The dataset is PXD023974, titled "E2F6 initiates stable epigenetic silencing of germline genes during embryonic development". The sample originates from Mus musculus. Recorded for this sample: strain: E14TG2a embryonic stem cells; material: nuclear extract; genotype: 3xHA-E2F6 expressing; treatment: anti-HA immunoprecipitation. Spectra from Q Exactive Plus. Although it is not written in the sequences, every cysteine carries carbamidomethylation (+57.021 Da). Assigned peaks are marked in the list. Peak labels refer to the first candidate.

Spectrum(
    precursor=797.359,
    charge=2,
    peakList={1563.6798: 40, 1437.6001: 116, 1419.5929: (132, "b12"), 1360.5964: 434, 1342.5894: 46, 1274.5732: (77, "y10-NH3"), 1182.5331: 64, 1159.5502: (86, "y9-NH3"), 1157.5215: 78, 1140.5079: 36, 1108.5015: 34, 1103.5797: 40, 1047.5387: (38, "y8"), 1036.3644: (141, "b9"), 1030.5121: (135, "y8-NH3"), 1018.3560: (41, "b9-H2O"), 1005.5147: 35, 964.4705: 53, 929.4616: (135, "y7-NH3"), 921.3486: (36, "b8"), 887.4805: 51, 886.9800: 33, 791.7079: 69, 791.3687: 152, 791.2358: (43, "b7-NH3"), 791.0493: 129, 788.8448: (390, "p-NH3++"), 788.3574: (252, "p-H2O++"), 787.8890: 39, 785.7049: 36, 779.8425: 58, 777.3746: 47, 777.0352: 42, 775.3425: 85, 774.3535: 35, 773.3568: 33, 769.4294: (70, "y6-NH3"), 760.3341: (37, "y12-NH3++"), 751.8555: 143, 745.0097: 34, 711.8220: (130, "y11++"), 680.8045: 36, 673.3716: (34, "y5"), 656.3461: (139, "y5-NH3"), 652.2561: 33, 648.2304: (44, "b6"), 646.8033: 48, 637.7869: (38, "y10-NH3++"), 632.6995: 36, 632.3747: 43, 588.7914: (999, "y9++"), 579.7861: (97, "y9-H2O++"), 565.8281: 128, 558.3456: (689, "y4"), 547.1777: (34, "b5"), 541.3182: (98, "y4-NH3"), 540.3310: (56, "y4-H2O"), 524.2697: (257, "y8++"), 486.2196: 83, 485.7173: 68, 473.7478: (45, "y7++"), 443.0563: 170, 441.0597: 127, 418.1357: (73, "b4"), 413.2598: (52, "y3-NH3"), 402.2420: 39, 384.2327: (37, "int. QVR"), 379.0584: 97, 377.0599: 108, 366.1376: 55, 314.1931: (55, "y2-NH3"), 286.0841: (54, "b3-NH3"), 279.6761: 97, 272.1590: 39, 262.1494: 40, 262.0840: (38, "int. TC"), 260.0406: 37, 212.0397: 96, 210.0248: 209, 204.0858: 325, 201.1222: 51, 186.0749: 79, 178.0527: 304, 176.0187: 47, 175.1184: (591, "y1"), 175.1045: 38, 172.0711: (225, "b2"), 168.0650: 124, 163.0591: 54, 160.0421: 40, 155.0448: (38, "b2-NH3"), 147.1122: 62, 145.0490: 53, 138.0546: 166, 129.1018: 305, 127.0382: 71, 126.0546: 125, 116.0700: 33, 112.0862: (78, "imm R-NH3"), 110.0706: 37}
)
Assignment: GNMDETCIDQVRR
Conf.: almost certain, 99%
Alternative assignments: nothing close
Mods: only the fixed ones; Monoisotopic mass: 1592.7035 Da; Matched intensity: 50%; Bonds covered: 7 of 12; Protein match: Lysine-rich nucleolar protein 1 (Knop1, Q9Z2Q2); Taxon: Mus musculus; Observed mass: 1592.703 Da